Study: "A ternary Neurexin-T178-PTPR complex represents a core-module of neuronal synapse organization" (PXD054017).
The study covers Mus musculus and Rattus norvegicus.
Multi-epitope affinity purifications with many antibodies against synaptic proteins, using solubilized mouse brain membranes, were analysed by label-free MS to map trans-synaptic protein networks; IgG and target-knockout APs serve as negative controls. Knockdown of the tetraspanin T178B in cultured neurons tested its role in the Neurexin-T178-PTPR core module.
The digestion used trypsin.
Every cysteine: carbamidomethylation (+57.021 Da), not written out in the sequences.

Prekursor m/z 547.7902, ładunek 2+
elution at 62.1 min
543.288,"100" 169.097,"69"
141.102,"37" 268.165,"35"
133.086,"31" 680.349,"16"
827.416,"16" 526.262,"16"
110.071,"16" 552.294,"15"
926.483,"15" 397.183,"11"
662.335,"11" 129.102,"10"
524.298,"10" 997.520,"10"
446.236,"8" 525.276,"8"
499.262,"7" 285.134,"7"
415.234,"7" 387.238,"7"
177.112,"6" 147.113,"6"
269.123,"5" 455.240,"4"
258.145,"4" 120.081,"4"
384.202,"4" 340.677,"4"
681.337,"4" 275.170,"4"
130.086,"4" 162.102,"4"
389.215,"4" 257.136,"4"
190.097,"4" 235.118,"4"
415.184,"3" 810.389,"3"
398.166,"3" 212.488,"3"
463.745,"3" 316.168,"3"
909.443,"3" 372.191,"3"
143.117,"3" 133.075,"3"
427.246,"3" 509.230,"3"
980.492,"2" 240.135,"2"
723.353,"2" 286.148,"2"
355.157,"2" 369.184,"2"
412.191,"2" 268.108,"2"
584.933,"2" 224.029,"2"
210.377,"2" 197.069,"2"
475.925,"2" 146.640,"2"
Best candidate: PAVFHPGNQK 0.99
Chemical formula: C50H75N15O13 | Explained intensity: 80% | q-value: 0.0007 | Precursor neutral mass: 1093.566 Da | Stretches of unproven order: none
Peaks accounted for: 543.288 (y5) | 169.097 (b2) | 141.102 (a2) | 268.165 (b3) | 680.349 (y6) | 827.416 (y7) | 526.262 (y5-NH3) | 110.071 (imm H) | 552.294 (b5) | 926.483 (y8) | 397.183 (internal PGNQ) | 129.102 (y1-H2O) | 524.298 (a5) | 997.520 (y9) | 446.236 (y4) | 499.262 (y9 2+) | 285.134 (internal FH) | 415.234 (b4) | 387.238 (a4) | 147.113 (y1) | 269.123 (internal PGN) | 455.240 (internal AVFH) | 258.145 (y2-NH3) | 120.081 (imm F) | 384.202 (internal VFH) | 340.677 (y6 2+) | 275.170 (y2) | 130.086 (y1-NH3) | 389.215 (y3) | 235.118 (internal HP) | 810.389 (y7-NH3) | 463.745 (y8 2+) | 316.168 (b6-H2O 2+) | 372.191 (y3-NH3) | 980.492 (y9-NH3)